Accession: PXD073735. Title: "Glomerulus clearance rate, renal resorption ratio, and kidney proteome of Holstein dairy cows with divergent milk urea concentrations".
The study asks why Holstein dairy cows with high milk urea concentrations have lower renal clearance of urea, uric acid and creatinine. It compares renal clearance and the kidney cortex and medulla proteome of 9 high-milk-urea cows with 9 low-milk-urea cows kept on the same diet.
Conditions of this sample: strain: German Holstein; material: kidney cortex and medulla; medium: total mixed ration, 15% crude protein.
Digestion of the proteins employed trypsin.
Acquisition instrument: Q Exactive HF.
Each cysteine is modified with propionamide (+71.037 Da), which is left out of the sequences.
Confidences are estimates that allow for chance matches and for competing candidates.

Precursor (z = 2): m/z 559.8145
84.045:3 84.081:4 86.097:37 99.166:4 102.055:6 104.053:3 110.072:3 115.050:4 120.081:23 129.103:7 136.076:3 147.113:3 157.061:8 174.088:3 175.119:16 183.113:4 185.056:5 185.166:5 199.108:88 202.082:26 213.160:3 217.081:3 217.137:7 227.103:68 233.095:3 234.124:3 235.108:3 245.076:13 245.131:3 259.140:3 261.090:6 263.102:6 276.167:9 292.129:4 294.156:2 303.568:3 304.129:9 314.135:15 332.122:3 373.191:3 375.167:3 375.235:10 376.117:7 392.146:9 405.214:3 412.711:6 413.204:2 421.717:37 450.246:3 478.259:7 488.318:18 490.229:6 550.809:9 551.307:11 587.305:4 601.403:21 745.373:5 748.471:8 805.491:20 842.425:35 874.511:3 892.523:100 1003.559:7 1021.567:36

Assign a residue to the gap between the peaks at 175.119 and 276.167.
Measured gap 101.048 versus residue mass 101.048: a match to threonine (T).

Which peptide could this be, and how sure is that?
PESGFLLVTR
Confidence: 0.99
Next best: -

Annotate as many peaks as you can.
175.119: y1
276.167: y2
375.235: y3
488.318: y4
601.403: y5
748.471: y6
805.491: y7
892.523: y8
1021.567: y9
227.103: b2
314.135: b3
259.140: y2-NH3
874.511: y8-H2O
1003.559: y9-H2O
199.108: a2
550.809: prec-H2O++
185.166: internal LV-CO
213.160: internal LV
217.081: internal ES
292.129: internal SGF
405.214: internal SGFL
84.045: imm E-H2O
86.097: imm L/I
102.055: imm E
120.081: imm F
551.307: prec-H2O++ M+1

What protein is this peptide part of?
Cadherin-16 (CDH16, Q5E9G7), residues 73 to 82.

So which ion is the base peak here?
At m/z 892.523 the ion is y8, which denotes the last 8 residues (SGFLLVTR), charge 1+.

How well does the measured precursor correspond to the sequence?
Error in ppm: +1.2 (calculated m/z 559.8139).

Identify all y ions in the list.
y1, y2, y3, y4, y5, y6, y7, y8 and y9.